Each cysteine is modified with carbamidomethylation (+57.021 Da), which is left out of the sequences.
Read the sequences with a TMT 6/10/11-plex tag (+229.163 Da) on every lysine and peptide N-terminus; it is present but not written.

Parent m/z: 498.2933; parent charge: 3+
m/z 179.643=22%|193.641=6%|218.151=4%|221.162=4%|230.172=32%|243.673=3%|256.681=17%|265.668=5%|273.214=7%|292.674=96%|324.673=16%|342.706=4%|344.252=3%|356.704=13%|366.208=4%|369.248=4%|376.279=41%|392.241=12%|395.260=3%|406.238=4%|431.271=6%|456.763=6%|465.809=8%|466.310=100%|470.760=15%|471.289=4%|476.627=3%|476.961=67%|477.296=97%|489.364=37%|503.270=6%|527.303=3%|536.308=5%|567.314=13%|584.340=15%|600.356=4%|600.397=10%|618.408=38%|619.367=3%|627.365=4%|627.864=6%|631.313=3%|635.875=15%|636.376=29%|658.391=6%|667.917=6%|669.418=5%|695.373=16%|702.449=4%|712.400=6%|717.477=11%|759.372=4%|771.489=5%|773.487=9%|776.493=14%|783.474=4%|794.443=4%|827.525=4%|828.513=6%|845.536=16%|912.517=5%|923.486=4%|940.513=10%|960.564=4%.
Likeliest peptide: RM[Oxidation]DQVELK (confident, 99%)
Elemental formula: C58[13C]8H115N15[15N]2O19S
Error: +6.4 ppm
Explained intensity: 45%
Bonds covered: 7 of 7
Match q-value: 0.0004
Source protein: DUF4446 domain-containing protein (Dhaf_4951, B8G0K7)
Peak labels: y1 at 376.28; y2 at 489.36; y3 at 618.41; y4 at 717.48; y5 at 845.54; y6 at 960.56; b1++ at 193.64; b3++ at 324.67; y3-H2O at 600.40; y5-H2O at 827.53; y5-NH3 at 828.51; b3-CH4SO at 584.34; b3-NH3 at 631.31; b4-CH4SO at 712.40; b4-NH3 at 759.37; b6-CH4SO at 940.51; precursor-CH4SO+++ at 476.96; tag ion at 230.17; precursor-CH4SO+++ M+1 at 477.30

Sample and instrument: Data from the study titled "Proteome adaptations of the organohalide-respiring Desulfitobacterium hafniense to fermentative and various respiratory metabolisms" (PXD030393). The sample analysed here came from Desulfitobacterium hafniense DCB-2. Sample details: strain: DCB-2; material: cells; extract: OFF-Gel peptide fraction; fraction: 07. Cleaved with trypsin. Acquisition: HCD on Orbitrap Fusion Lumos.